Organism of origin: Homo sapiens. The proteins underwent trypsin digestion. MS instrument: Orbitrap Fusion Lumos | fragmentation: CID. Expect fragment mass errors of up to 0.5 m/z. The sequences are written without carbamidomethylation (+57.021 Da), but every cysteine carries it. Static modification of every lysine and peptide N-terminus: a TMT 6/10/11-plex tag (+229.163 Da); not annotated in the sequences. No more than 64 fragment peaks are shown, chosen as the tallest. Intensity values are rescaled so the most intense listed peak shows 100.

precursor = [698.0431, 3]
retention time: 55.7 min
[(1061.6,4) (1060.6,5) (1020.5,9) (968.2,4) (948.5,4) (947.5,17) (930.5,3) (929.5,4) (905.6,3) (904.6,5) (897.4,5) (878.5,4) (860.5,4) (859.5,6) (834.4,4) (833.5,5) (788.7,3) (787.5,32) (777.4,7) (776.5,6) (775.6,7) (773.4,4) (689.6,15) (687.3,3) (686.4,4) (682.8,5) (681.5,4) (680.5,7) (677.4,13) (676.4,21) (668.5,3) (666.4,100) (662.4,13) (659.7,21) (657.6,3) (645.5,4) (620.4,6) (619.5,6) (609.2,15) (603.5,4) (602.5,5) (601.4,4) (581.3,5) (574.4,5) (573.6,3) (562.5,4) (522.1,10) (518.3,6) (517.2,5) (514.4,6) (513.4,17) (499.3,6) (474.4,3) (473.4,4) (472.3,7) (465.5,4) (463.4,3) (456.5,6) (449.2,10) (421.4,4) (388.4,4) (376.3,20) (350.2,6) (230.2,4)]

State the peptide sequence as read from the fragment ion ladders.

For precursor m/z 698.0431 and charge 3+: neutral mass 2091.107 Da.

y series, C-terminal end first, starting from the mass of water plus a proton (19.018):
y1 376.3: +357.3 = K(+229.16)
y2 513.4: +137.1 = H
y3 676.4: +163.0 = Y
y4 775.6: +99.2 = V
y5 904.6: +129.0 = E
MH+ - last y ion: 1187.5 = a gap that this step does not resolve

b ions: N-terminus first, starting mass one proton (1.007):
b(n) 574.4: +573.4 = a gap that this step does not resolve
b(n) 645.5: +71.1 = A
b(n) 773.4: +127.9 = Q
b(n) 947.5: +174.1 = perhaps S + S
b(n) 1060.6: +113.1 = L/I

Given the precursor mass, the b ion at 1060.6 and the y ion at 904.6 break bonds that are 127.9 apart: Q

The steps fix [573.4 Da]AQ[174.1 Da]LQEVYHK, where a mass stands for residues that they leave open. L stands for leucine or isoleucine, which have the same mass.

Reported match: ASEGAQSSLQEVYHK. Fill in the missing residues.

- [+229.1629]-ASEG: calculated 573.296, observed 573.4
- SS: calculated 174.064, observed 174.1
Whole peptide: calculated 2091.100 Da, measured 2091.107.

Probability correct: 99%
Ion assignments: b11(2+) 659.7; y3 676.4; y1 376.3; y2 513.4; b8 947.5; b9-18(2+) 522.1; y4 775.6; b3-18 499.3; y2 M+1 514.4; b9 1060.6; y5 904.6; b4 574.4; b9 M+1 1061.6; b5 645.5; b6 773.4; b8 M+1 948.5; b8-18 929.5; y5 M+1 905.6